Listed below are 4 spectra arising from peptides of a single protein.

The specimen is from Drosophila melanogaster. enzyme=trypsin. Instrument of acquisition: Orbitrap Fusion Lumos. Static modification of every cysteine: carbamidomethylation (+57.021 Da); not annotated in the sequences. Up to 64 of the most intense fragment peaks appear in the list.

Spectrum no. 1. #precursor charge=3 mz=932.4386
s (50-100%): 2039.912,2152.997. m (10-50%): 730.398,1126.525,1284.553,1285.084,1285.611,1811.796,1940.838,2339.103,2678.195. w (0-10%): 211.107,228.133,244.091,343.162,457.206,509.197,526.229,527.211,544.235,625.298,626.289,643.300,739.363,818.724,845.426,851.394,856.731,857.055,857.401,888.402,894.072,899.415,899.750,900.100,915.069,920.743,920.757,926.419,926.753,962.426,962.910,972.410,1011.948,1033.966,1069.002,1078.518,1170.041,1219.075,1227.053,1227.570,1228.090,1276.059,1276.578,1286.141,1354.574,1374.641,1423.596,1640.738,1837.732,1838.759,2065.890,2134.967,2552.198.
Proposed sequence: VQDNSVLVEGNHEEREDDHGFITR (almost certain)
Peak identities:
* 2152.997 = y18
* 2039.912 = y17
* 1940.838 = y16
* 1811.796 = y15
* 2339.103 = y20
* 730.398 = y6
* 2678.195 = y23-H2O
* 1126.525 = y19++
* 228.133 = b2
* 1227.570 = y10-H2O
* 1170.041 = y20++
* 899.750 = y23+++ isotope
* 1276.059 = y22-NH3++
* 1227.053 = y21++
* 926.753 = precursor-NH3+++
* 2134.967 = y18-H2O
* 1640.738 = y13
* 343.162 = b3
* 211.107 = b2-NH3
* 845.426 = y7
* 544.235 = b5
* 899.415 = y23+++
* 526.229 = b5-H2O
* 1374.641 = y11
* 2065.890 = b18
* 962.426 = y16-NH3++
* 527.211 = b5-NH3
* 926.419 = precursor-H2O+++
* 625.298 = b6-H2O
* 643.300 = b6
* 739.363 = b7-NH3
* 626.289 = b6-NH3
* 457.206 = b4
* 1011.948 = y17-NH3++
* 244.091 = int QD
* 856.731 = y22+++

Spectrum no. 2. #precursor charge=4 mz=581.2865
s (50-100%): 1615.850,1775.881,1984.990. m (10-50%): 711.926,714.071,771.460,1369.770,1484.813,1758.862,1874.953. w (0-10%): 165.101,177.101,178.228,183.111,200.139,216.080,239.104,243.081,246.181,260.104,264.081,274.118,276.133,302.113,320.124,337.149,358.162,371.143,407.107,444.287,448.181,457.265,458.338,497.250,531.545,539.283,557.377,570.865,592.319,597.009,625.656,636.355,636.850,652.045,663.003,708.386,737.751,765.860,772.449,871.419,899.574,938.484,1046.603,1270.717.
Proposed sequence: DGFQVCMDVSHFKPSELVVK (almost certain)
Peak identities:
* 1775.881 = y15
* 1615.850 = y14
* 1984.990 = y17-H2O
* 1484.813 = y13
* 771.460 = y7
* 1874.953 = y16
* 1369.770 = y12
* 1758.862 = y15-NH3
* 1270.717 = y11
* 260.104 = int VC
* 320.124 = b3
* 276.133 = int FQ
* 246.181 = y2
* 539.283 = y14+++
* 448.181 = b4
* 458.338 = y4
* 457.265 = y12+++
* 407.107 = int CMD
* 625.656 = y16+++
* 302.113 = b3-H2O

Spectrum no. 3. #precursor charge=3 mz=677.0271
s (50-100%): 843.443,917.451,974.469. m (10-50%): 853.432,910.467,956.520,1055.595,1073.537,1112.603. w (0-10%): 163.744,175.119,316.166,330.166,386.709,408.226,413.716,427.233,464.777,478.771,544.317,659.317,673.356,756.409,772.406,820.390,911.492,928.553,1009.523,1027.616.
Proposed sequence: QRNPYLALVGPM(ox)EQQLR (almost certain)
Peak identities:
* 974.469 = y8
* 843.443 = b7
* 917.451 = y7
* 956.520 = b8
* 1073.537 = y9
* 1055.595 = b9
* 910.467 = y8-CH4SO
* 1112.603 = b10
* 772.406 = b6
* 659.317 = b5
* 478.771 = b8++
* 386.709 = b6++
* 413.716 = b7-NH3++
* 820.390 = y6
* 673.356 = y5
* 544.317 = y4
* 330.166 = b5++
* 175.119 = y1

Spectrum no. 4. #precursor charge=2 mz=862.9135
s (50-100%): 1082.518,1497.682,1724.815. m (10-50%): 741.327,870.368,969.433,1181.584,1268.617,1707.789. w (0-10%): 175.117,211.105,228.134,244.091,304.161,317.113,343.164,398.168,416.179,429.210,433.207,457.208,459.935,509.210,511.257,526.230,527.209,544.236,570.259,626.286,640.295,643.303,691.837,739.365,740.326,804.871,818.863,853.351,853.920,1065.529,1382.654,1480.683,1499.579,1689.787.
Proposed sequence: VQDNSVLVEGNHEER (almost certain)
Peak identities:
* 1724.815 = precursor
* 1082.518 = y9
* 1497.682 = y13
* 969.433 = y8
* 870.368 = y7
* 741.327 = y6
* 1181.584 = y10
* 1268.617 = y11
* 228.134 = b2
* 1382.654 = y12
* 526.230 = b5-H2O
* 626.286 = b6-NH3
* 544.236 = b5
* 1480.683 = y13-NH3
* 739.365 = b7-NH3
* 457.208 = b4
* 343.164 = b3
* 570.259 = y4
* 643.303 = b6
* 527.209 = b5-NH3
* 304.161 = y2
* 691.837 = y12++
* 804.871 = y14-NH3++
* 211.105 = b2-NH3
* 853.920 = precursor-H2O++
* 433.207 = y3
* 416.179 = y3-NH3
* 853.351 = y7-NH3
* 244.091 = int QD
* 175.117 = y1
* 429.210 = a4

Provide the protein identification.
Heat shock protein 23 (Hsp23, P02516).

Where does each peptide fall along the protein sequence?
QRNPYLALVGPMEQQLR (31-47), DGFQVCMDVSHFKPSELVVK (69-88), VQDNSVLVEGNHEER (89-103), VQDNSVLVEGNHEEREDDHGFITR (89-112).

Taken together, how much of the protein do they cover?
Sequence coverage: 61/186 residues, 33%.